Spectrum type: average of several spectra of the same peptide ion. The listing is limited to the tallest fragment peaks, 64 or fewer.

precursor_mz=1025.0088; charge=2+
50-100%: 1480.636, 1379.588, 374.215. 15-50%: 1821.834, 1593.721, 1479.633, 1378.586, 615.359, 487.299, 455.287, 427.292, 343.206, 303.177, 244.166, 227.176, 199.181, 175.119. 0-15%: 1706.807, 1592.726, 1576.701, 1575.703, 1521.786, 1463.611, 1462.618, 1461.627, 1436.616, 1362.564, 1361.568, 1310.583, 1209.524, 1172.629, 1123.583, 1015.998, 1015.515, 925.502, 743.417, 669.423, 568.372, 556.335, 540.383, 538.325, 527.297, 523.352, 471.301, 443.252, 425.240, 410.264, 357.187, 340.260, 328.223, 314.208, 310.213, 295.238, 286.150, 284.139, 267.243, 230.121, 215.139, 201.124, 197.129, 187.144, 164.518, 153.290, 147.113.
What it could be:
1) ILDLLTCTSENCQQLAQR	98%
Formula: C84H145N25O30S2; Share of listed intensity explained: 40%; Backbone bonds with an ion: 10 of 17; Source protein: Uncharacterized oxidoreductase YciK (yciK, P31808); Position in protein: 68-85
Explained peaks: y1 (175.12), a2 (199.18), b2 (227.18), y2-NH3 (286.15), y2 (303.18), int. LLT-H2O (310.21), a3 (314.21), int. LLT (328.22), y3-NH3 (357.19), y3 (374.22), a4 (427.29), int. DLLT (443.25), b4 (455.29), y4 (487.30), a5 (540.38), b5 (568.37), y5 (615.36), b6 (669.42), y6 (743.42), prec-H2O²⁺ (1016.00)

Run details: Organism: Escherichia coli. Peptide fragmentation: HCD.